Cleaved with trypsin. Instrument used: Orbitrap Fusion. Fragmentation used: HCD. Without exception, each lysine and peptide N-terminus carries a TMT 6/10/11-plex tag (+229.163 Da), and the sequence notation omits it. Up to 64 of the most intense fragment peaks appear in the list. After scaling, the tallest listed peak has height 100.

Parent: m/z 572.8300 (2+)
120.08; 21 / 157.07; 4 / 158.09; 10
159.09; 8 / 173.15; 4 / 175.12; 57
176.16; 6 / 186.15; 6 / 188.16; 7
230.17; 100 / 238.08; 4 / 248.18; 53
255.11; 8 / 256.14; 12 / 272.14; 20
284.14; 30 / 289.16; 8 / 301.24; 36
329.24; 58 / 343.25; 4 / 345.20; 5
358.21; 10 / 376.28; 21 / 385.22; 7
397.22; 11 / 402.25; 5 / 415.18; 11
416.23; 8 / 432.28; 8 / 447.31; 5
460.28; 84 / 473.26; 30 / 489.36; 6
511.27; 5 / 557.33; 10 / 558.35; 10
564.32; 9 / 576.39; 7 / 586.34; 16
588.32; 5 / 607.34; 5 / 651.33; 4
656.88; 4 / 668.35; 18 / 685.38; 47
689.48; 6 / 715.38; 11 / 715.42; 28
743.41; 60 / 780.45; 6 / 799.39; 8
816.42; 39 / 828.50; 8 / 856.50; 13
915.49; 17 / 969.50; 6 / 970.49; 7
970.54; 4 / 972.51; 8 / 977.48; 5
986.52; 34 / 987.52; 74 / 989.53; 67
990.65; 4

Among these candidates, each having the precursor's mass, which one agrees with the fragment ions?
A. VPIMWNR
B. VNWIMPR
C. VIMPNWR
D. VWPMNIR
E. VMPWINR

Choice E (VMPWINR). Matched ions (b and y): 6 for A, 4 for B, 4 for C, 6 for D and 12 for E.

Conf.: firm, 99%
Ion assignments:
mz,ion
230.17,intact tag
460.28,b2
743.41,b4
329.24,b1
175.12,y1
685.38,y5
816.42,y6
301.24,a1
284.14,PW internal
715.42,a4
272.14,y2-NH3
668.35,y5-NH3
856.50,b5
256.14,PW-CO internal
415.18,MPW internal
397.22,PWI internal
557.33,b3
158.09,y1-NH3
564.32,precursor-NH3++
799.39,y6-NH3
159.09,immonium W
828.50,a5
289.16,y2
432.28,a2
385.22,y3-NH3
402.25,y3
511.27,PWIN internal
588.32,y4
970.54,b6